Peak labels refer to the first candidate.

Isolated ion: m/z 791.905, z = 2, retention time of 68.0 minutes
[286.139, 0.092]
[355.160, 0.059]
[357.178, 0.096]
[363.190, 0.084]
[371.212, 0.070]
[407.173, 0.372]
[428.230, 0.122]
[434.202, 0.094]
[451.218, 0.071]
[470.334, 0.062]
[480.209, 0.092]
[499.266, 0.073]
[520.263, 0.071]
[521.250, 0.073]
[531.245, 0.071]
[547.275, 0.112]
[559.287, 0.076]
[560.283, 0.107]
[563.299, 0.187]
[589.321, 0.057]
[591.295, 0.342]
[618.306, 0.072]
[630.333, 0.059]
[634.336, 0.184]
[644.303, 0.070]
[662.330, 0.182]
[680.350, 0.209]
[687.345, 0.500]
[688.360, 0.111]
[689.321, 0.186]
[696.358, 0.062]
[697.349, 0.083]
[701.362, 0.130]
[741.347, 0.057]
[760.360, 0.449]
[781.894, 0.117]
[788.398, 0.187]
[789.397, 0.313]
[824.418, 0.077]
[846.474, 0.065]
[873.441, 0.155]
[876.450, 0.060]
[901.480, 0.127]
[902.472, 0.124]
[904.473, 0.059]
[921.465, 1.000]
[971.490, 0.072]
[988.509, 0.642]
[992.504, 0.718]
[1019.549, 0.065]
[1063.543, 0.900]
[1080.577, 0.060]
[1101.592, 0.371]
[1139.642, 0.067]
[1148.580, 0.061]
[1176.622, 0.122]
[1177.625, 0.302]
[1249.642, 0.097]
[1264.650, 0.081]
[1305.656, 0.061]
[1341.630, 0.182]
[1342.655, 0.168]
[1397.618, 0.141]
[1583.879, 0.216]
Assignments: 363.190 (y3), 696.358 (y6), 824.418 (y7), 921.465 (y8), 992.504 (y9), 1063.543 (y10), 1176.622 (y11), 407.173 (b3), 520.263 (b4), 591.295 (b5), 662.330 (b6), 701.362 (y13-H2O 2+), 563.299 (a5), 634.336 (a6), 371.212 (WLA internal), 428.230 (GWLA internal), 559.287 (PQAYV internal)
Proposed peptide: YGWLAAPQAYVSEK 99%
Modified residues: none
Formula: C75H107N17O21
Explained intensity: 41%
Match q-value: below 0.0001
Source protein: 1,4-alpha-glucan-branching enzyme (GBE1, Q04446)
Observed mass: 1581.795 Da
Order not fixed by the main ion series: Y1-W3, A9-V11, S12-K14

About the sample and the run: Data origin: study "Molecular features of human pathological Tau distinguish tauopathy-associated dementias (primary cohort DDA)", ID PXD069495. Material from Homo sapiens was analysed. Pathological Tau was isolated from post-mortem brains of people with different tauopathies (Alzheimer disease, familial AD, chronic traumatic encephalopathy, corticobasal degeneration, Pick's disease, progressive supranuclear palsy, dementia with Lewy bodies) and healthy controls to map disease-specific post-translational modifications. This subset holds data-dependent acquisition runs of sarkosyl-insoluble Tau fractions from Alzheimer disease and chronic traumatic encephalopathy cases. Conditions of this sample: material: cerebral cortex; clinical group: Alzheimer disease; extract: sarkosyl-insoluble fraction. The proteins were cleaved with trypsin. Instrument of acquisition: timsTOF Pro.